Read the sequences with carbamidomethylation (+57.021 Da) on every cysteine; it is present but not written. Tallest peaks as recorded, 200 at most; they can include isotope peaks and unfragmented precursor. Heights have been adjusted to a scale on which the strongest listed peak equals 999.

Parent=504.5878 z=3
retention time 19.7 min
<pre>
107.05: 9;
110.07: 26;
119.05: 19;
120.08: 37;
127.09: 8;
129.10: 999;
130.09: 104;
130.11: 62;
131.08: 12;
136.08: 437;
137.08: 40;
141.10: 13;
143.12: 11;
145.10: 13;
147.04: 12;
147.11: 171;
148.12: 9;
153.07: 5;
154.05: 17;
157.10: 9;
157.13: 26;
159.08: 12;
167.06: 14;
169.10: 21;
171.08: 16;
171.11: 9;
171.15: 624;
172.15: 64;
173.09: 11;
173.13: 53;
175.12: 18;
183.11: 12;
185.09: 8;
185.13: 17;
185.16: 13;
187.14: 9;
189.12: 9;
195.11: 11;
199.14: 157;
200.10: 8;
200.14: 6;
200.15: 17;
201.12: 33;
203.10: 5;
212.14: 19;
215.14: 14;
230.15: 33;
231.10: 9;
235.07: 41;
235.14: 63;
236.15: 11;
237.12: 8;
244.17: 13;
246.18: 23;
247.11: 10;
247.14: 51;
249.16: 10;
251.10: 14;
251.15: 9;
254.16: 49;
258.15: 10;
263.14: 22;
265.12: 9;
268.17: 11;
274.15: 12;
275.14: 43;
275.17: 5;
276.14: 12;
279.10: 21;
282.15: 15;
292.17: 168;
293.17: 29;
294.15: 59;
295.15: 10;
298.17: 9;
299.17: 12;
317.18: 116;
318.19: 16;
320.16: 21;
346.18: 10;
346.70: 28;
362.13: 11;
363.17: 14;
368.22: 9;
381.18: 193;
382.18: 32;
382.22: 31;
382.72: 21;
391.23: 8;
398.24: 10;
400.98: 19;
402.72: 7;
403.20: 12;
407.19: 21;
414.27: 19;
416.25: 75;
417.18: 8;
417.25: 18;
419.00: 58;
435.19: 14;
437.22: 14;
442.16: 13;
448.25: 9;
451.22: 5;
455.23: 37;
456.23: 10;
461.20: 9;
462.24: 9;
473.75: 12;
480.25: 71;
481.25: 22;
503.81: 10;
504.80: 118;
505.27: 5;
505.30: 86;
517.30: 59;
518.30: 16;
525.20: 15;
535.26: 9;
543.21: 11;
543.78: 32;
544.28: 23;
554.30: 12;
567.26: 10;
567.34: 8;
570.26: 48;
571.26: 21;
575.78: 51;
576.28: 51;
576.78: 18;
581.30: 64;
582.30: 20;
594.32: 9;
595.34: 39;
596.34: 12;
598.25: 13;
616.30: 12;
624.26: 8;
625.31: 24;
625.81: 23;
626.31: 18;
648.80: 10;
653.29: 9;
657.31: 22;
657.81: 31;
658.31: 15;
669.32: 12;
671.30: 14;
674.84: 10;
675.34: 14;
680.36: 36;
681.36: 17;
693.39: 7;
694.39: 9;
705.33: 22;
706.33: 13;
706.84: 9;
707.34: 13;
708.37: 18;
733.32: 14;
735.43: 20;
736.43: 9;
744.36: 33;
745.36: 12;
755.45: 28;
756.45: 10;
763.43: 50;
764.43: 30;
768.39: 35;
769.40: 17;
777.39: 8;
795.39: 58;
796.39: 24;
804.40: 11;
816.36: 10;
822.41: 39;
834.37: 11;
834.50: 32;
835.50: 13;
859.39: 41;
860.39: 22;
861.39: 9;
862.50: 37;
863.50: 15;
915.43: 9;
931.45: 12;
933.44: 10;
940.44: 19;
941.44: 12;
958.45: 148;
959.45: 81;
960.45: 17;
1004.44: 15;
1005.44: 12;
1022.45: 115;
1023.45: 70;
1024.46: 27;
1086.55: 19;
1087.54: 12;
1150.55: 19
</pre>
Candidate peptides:
#1 VVYKYDYTVSM[Oxidation]K (0.99)
PTMs: oxidation on M11 | Calculated mass: 1510.7378 Da | Mass error: +2.5 ppm | Intensity explained: 68% | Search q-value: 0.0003 | Taxon: Acetivibrio thermocellus | Observed mass: 1510.742 Da
Ion assignments:
129.10  y1-18
130.09  y1-17
130.11  y1-18 iso1
136.08  Y immonium
137.08  Y immonium iso1
147.11  y1
148.12  y1 iso1
171.15  a2
172.15  a2 iso1
199.14  b2
200.15  b2 iso1
230.15  y2-64
276.14  y2-18
282.15  y5-18^2
294.15  y2
295.15  y2 iso1
317.18  y3-64
318.19  y3-64 iso1
363.17  y3-18
381.18  y3
382.18  y3 iso1
391.23  int VYK
407.19  int KYD
416.25  y4-64
417.25  y4-64 iso1
435.19  int TVSM[Oxidation]
442.16  int YDY
451.22  int YTVS
455.23  int YKY
456.23  int YKY iso1
462.24  y4-18
480.25  y4
481.25  y4 iso1
517.30  y5-64
518.30  y5-64 iso1
543.21  int YDYT
543.78  y9-64^2
544.28  y9-64^2 iso1
554.30  int VYKY
567.26  y9-17^2
570.26  int YKYD
571.26  int YKYD iso1
575.78  y9^2
576.28  y9^2 iso1
576.78  y9^2 iso2
581.30  y5
582.30  y5 iso1
625.31  y10-64^2
625.81  y10-64^2 iso1
626.31  y10-64^2 iso2
657.31  y10^2
657.81  y10^2 iso1
658.31  y10^2 iso2
674.84  y11-64^2
675.34  y11-64^2 iso1
680.36  y6-64
681.36  y6-64 iso1
706.84  y11^2
707.34  y11^2 iso1
744.36  y6
745.36  y6 iso1
768.39  b6
769.40  b6 iso1
795.39  y7-64
796.39  y7-64 iso1
859.39  y7
860.39  y7 iso1
861.39  y7 iso2
931.45  b7
958.45  y8-64
959.45  y8-64 iso1
960.45  y8-64 iso2
1004.44  y8-18
1005.44  y8-18 iso1
1022.45  y8
1023.45  y8 iso1
1024.46  y8 iso2
1086.55  y9-64
1087.54  y9-64 iso1
1150.55  y9

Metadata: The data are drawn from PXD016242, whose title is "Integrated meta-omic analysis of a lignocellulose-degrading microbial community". Sample conditions: organism: SEM1b microbial consortium (Ruminiclostridium thermocellum, Coprothermobacter proteolyticus, Methanothermobacter thermautotrophicus and others); material: cells from culture; medium: spruce cellulose medium; time: 23 h. Peptides were generated by digestion with trypsin. Fragment spectra were generated by HCD and measured on Q Exactive.